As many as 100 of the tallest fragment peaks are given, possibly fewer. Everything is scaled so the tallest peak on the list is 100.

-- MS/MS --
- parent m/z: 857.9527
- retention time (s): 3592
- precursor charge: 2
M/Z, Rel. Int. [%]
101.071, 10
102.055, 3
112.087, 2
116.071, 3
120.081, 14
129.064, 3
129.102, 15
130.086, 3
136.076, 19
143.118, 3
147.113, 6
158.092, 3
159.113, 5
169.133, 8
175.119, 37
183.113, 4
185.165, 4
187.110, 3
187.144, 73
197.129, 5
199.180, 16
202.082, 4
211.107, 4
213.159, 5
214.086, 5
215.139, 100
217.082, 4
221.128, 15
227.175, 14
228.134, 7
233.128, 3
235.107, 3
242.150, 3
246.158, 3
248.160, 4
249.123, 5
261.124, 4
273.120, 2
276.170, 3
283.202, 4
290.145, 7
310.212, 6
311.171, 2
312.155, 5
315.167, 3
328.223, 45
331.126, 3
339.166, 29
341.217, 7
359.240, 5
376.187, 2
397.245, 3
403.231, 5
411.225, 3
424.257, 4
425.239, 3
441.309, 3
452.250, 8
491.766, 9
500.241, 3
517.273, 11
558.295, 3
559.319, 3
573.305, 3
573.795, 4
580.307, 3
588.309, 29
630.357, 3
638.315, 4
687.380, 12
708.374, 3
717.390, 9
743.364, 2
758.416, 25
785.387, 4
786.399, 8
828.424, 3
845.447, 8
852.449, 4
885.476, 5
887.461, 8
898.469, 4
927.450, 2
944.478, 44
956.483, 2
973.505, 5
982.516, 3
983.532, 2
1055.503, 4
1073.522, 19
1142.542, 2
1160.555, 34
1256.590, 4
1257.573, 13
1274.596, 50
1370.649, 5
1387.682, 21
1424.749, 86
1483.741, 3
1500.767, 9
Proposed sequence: TILLNSEGEAVANLDR
Match confidence: secure, 99%
Close rivals: n/a
Formula: C72H123N21O27
Calculated monoisotopic mass: 1713.8897 Da
Protein: Lamin Dm0 (Lam, P08928)
Position in protein: 561-576
Taxon: Drosophila melanogaster
Measured neutral mass: 1713.891 Da
Order taken from the database: T1-I2
Labelled peaks: b2 (215.14); a2 (187.14); y12 (1274.60); b3 (328.22); y9 (944.48); y1 (175.12); y11 (1160.56); y5 (588.31); y7 (758.42); y13 (1387.68); y10 (1073.52); int(IL-CO) (199.18); int(IL) (227.18); y12-NH3 (1257.57); y6 (687.38); y4 (517.27); y14 (1500.77); y8 (887.46); int(LLN) (341.22); int(LN) (228.13); y2 (290.15); b3-H2O (310.21); b2-H2O (197.13); y13-NH3 (1370.65); y3 (403.23); y12-H2O (1256.59); int(NS) (202.08); int(SE) (217.08); y10-H2O (1055.50); b4 (441.31); y4-NH3 (500.24); int(AVA) (242.15); y14-NH3 (1483.74); int(LNS) (315.17); imm(E) (102.06); y1-NH3 (158.09); int(NSE) (331.13); y11-H2O (1142.54); y2-NH3 (273.12); imm(R-NH3) (112.09); y9-NH3 (927.45)

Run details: Species sampled: Drosophila melanogaster. Digestion protease: trypsin. Which instrument and fragmentation? Q Exactive and HCD.